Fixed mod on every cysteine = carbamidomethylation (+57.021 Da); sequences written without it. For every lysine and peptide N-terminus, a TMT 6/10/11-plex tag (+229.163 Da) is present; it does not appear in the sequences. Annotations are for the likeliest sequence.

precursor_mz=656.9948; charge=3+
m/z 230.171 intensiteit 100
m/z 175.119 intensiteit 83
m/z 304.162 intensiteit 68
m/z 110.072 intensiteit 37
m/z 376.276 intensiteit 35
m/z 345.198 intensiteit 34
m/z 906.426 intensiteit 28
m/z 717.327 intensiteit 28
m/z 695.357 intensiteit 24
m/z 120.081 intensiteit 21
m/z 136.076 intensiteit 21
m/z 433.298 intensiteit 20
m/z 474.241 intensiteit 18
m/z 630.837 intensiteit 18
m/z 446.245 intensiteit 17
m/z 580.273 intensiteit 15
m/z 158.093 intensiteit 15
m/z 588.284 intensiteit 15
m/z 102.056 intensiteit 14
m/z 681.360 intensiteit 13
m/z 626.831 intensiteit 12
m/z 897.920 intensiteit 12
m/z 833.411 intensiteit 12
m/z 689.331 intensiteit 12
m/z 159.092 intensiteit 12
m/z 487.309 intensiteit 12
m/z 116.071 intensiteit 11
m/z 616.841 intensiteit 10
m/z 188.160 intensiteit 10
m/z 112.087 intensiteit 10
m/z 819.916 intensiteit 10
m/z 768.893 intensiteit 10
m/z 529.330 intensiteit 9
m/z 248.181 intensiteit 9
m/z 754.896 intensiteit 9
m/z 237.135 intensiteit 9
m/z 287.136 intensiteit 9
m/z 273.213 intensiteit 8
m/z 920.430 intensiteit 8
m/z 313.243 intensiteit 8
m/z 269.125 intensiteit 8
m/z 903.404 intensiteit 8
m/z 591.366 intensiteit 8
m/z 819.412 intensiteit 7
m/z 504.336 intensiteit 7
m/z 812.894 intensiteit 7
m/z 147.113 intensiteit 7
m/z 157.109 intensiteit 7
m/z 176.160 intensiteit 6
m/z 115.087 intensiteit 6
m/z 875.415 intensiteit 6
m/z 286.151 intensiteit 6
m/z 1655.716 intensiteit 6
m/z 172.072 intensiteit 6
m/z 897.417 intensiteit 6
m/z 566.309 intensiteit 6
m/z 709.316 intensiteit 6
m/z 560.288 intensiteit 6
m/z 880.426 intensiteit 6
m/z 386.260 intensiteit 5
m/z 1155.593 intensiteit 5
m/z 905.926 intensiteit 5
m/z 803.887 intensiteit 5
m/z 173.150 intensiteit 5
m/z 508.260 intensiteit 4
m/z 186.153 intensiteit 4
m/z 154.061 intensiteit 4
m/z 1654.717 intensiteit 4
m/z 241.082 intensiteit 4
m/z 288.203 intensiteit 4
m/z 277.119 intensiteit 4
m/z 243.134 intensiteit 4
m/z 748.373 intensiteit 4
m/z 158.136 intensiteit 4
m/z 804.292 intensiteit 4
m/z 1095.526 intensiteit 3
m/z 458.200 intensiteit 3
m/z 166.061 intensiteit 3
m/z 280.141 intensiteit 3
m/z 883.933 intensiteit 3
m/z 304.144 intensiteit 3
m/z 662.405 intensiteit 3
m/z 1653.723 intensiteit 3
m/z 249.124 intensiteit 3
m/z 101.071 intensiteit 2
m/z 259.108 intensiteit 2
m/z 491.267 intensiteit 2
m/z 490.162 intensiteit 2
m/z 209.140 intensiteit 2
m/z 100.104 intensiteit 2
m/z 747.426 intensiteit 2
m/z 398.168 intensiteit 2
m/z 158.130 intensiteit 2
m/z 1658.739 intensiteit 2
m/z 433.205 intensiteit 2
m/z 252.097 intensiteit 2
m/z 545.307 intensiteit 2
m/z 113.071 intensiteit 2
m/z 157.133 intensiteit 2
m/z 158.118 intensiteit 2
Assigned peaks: {"175.119": "y1", "304.162": "y2", "433.205": "y3", "580.273": "y4", "709.316": "y5", "626.831": "y7(2+)", "748.373": "y9(2+)", "812.894": "y10(2+)", "345.198": "b1", "474.241": "b2", "588.284": "b3", "717.327": "b4", "903.404": "b5", "630.837": "b6(2+)", "695.357": "b7(2+)", "768.893": "b8(2+)", "833.411": "b9(2+)", "157.109": "y1-H2O", "158.093": "y1-NH3", "286.151": "y2-H2O", "287.136": "y2-NH3", "803.887": "y10-H2O(2+)", "446.245": "a2", "560.288": "a3", "689.331": "a4", "875.415": "a5", "249.124": "int EF-CO", "259.108": "int EF-H2O", "277.119": "int EF", "487.309": "int KE", "102.056": "imm. E", "112.087": "imm. R-NH3", "120.081": "imm. F", "159.092": "imm. W", "230.171": "cleaved tag"}
Peptide matches:
1) DENEWKEFEQ[+0.9840]R (confidence 99%)
Modifications: deamidation on Q10
Mass error: -0.3 ppm
Intensity explained: 58%
Cleavages seen: 10 of 10
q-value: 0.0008
Taxon: Mus musculus
Measured neutral mass: 1967.963 Da

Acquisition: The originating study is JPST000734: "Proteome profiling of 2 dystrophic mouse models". The sample comes from Mus musculus. Digestion: trypsin. Data were collected with HCD fragmentation on Q Exactive.